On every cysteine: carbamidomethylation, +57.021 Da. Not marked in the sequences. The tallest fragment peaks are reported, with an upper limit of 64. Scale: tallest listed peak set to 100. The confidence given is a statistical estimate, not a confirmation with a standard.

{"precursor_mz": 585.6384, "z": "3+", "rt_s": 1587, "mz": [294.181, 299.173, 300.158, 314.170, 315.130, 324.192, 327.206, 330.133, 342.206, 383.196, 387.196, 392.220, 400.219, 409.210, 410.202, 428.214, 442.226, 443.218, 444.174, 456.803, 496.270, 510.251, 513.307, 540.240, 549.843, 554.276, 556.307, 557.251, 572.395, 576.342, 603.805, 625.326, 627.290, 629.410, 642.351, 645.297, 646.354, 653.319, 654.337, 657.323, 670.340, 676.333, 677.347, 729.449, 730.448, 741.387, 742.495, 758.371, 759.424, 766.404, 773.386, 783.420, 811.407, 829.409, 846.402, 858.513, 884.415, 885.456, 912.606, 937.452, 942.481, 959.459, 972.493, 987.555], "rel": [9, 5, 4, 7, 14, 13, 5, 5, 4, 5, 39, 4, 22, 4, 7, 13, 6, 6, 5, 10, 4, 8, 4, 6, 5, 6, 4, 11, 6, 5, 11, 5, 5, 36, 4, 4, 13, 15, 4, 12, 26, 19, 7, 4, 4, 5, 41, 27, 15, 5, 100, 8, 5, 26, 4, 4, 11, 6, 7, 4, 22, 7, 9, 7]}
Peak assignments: 299.173: b3 | 315.130: int. NAE | 387.196: y7++ | 400.219: a4 | 410.202: b4-H2O | 428.214: b4 | 442.226: y8-H2O++ | 444.174: int. NAEE | 557.251: b5 | 653.319: b6-NH3 | 670.340: b6 | 676.333: y6 | 766.404: b7-NH3 | 773.386: y7 | 783.420: b7 | 884.415: y8-NH3 | 972.493: y9
Possible peptides: {"LNAEELIAQPPTEAMK": "90%"}
Molecular formula: C76H127N19O26S
Monoisotopic mass: 1753.8920 Da
Mass error: +0.8 ppm
Matched intensity: 43%
Organism: Myxococcus xanthus
Residues the ladder does not order: L1-A3, A8-Q9, P11-K16

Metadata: The sample originates from Myxococcus xanthus. Conditions of this sample: material: cells; treatment: biotin 100 µM and cephalexin 35 µg/ml; time: 4 h; medium: 1% CTT liquid medium; extract: streptavidin enrichment of biotinylated proteins, on-bead tryptic digest. Digestion of the proteins employed trypsin. Note that the data were acquired on Orbitrap Exploris 480 with HCD fragmentation.